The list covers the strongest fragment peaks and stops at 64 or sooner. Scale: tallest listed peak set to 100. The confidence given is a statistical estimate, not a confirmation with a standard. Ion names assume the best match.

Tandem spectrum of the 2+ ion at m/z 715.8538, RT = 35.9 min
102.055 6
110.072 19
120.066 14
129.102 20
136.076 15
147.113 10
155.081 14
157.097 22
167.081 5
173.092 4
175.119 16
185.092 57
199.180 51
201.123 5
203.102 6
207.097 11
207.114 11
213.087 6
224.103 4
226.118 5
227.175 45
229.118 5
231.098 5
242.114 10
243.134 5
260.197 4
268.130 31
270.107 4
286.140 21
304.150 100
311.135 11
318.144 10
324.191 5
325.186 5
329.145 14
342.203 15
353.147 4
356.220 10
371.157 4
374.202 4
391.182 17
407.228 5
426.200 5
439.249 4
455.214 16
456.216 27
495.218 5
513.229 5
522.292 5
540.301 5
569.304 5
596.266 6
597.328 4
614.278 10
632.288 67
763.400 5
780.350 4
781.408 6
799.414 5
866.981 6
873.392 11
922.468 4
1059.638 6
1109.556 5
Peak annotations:
120.066,y1 +T
207.097,y2 +S
304.150,y3 +P
391.182,y4 +S
632.288,y7 +PGS
873.392,y10 +GPS
227.175,b2 +LL
356.220,b3 +E
799.414,b8
102.055,y1-H2O
286.140,y3-H2O
614.278,y7-H2O
439.249,b4-H2O
540.301,b5-H2O
597.328,b6-H2O
781.408,b8-H2O
1109.556,b12-H2O
199.180,a2
155.081,int(GP)
157.097,int(PS-CO)
167.081,int(PS-H2O)
185.092,int(PS)
203.102,int(TT)
213.087,int(ET-H2O)
224.103,int(GPS-H2O)
231.098,int(ET)
242.114,int(GPS)
243.134,int(LE)
329.145,int(SPGS)
426.200,int(PSPGS)
513.229,int(PSPGSS)
Potential peptides:
- LLETTGPSPGSSPST (0.99)
Bonds covered: 8 of 14
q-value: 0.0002
Taxon: Myxococcus xanthus
Observed mass: 1429.693 Da

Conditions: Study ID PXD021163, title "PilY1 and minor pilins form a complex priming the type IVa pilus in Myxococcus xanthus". The sample originates from Myxococcus xanthus DK 1622. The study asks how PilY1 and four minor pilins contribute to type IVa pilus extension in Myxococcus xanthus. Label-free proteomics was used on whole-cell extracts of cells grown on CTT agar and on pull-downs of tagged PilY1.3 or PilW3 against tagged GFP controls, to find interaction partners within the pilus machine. Sample conditions: strain: DK1622 derivative. The proteins were cleaved with trypsin. Spectrometer: Q Exactive.